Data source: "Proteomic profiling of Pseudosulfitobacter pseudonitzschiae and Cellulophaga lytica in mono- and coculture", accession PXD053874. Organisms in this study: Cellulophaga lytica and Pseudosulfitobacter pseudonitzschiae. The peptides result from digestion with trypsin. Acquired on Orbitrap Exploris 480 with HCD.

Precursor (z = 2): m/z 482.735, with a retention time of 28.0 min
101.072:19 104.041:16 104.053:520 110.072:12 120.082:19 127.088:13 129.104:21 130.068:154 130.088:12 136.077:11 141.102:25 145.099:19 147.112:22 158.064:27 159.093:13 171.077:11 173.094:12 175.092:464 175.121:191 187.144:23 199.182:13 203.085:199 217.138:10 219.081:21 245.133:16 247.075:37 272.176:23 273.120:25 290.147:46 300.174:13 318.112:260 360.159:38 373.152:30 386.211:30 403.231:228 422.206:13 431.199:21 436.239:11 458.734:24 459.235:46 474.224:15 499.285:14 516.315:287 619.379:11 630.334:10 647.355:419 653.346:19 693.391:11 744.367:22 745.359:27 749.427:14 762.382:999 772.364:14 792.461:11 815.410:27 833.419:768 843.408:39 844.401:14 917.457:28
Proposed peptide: MADMLLDR (prob. 0.99)
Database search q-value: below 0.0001; From protein: 2-amino-3-ketobutyrate coenzyme A ligase (kbl, F0RGP3); Position in protein: 341-348; Order not fixed by the main ion series: none
Assignments: y1 175.121, y2 290.147, y3 403.231, y4 516.315, y5 647.355, y6 762.382, y7 833.419, b2 203.085, b3 318.112, y2-NH3 273.120, y4-NH3 499.285, y5-NH3 630.334, y6-H2O 744.367, y6-NH3 745.359, y7-H2O 815.410, a2 175.092, p-NH3 2+ 474.224, int ML-CO 217.138, int DM-CO 219.081, int ML 245.133, int DM 247.075, int DML 360.159, int ADML 431.199, imm M 104.053